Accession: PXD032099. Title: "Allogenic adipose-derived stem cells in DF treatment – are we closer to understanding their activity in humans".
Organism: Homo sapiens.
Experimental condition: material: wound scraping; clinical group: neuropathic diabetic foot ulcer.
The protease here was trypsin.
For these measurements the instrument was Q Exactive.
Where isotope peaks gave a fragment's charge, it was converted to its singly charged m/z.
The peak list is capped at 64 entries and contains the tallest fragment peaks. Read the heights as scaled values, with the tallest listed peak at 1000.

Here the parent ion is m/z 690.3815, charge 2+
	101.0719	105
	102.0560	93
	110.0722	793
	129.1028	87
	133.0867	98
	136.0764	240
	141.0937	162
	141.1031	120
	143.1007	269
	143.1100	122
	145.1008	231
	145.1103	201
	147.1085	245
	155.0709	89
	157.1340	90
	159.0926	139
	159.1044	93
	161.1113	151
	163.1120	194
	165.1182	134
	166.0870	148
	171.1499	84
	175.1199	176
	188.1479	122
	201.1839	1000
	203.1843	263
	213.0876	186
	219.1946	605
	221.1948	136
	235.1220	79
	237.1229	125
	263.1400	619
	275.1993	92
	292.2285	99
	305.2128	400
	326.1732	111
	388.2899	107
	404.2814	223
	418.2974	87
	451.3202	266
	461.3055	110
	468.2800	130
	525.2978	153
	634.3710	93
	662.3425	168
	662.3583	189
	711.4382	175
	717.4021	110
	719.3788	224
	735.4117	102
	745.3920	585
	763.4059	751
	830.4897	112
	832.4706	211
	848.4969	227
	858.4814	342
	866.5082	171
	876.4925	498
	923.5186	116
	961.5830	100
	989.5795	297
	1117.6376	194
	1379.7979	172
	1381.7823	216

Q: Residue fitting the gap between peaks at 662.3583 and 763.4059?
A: Subtraction gives 101.0476, which matches the residue mass of threonine (T) (101.0477).

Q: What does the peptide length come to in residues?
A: Number of residues: 9.

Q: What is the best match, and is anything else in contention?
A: [iTRAQ8plex]-YGHTLIQPF, probability 0.99

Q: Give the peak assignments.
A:
* 166.0870 = y1
* 263.1400 = y2
* 468.2800 = b1
* 525.2978 = b2
* 662.3583 = b3
* 763.4059 = b4
* 876.4925 = b5
* 989.5795 = b6
* 1117.6376 = b7
* 745.3920 = b4-H2O
* 858.4814 = b5-H2O
* 634.3710 = a3
* 735.4117 = a4
* 848.4969 = a5
* 961.5830 = a6
* 101.0719 = Q immonium
* 110.0722 = H immonium
* 136.0764 = Y immonium
* 305.2128 = cleaved tag

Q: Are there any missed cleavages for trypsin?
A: No, none.

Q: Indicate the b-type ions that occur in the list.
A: b1, b2, b3, b4, b5, b6 and b7.

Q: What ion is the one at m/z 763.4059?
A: m/z 763.4059 is identified as b4, representing the first 4 residues (YGHT), charge 1+.

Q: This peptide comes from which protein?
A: Myeloperoxidase (MPO, P05164), residues 500 to 508.